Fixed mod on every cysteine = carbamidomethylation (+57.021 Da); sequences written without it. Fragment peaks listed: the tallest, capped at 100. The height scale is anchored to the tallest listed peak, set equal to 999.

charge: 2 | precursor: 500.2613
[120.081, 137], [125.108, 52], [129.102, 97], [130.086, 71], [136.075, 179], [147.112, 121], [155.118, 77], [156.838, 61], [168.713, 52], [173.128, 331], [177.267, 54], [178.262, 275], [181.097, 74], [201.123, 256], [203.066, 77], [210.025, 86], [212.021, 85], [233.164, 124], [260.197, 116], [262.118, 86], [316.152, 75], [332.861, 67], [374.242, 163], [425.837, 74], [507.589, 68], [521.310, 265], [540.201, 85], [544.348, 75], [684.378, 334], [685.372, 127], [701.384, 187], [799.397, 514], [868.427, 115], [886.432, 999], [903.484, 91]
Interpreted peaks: imm(F) (120.081), y(1)-H2O (129.102), y(1)-NH3 (130.086), imm(Y) (136.075), y(1) (147.112), a(2) (173.128), b(2) (201.123), int(SD) (203.066), y(2) (260.197), int(FN) (262.118), b(3) (316.152), y(3) (374.242), y(4) (521.310), y(5) (684.378), y(6) (799.397), y(7)-H2O (868.427), y(7) (886.432)
ID: LSDYFNIK, very high, 99%
Elemental formula: C47H70N10O14; Precursor mass error: +0.7 ppm; Bond coverage: 7 of 7; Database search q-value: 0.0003; From protein: Sperm equatorial segment protein 1 (Spesp1, Q9D5A0); Protein positions: 343-350; Order taken from the database: none

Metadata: Material from Mus musculus was analysed. Sample conditions: material: testis; time: adult; extract: 80S ribosome (monosome) proteins. Proteins were digested with trypsin. The fragmentation method was HCD, and the measurements were made on Orbitrap Fusion Lumos.